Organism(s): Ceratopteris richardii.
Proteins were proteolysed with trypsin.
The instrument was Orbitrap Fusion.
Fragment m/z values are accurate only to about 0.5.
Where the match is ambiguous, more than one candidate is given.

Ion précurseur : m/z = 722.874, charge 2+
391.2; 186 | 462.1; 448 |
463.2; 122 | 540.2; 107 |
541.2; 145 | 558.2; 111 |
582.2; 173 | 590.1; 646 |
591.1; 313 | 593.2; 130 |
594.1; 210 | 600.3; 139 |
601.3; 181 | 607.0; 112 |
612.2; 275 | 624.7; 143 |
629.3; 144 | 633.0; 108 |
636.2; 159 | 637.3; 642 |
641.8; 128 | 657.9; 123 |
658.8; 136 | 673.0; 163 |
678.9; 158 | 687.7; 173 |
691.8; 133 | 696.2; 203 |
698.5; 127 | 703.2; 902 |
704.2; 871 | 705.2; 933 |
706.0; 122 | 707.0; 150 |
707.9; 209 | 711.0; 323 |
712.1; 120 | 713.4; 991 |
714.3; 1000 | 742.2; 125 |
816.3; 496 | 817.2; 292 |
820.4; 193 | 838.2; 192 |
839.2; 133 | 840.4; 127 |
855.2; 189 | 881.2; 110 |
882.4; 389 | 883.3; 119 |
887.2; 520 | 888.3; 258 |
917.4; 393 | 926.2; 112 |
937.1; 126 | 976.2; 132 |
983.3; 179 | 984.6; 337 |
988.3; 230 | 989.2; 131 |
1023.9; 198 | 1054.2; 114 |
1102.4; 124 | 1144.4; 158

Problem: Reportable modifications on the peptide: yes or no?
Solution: No, none to report.

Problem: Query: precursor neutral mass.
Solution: It is 1443.733 Da, since (m/z − 1.00728) × 2 gives that value.

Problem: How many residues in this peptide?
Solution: It has 14 residues.

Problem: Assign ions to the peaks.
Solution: 391.2 y3, 462.1 y4, 463.2 y4 isotope, 558.2 b6, 590.1 y5, 591.1 y5 isotope, 658.8 y12++, 703.2 y6, 713.4 p-H2O++, 742.2 b8, 816.3 y7, 817.2 y7 isotope, 887.2 y8, 888.3 y8 isotope, 983.3 b10, 988.3 y9, 989.2 y9 isotope, 1102.4 y10

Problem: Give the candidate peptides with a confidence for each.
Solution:
  AGVDNTALLQATDR: near certain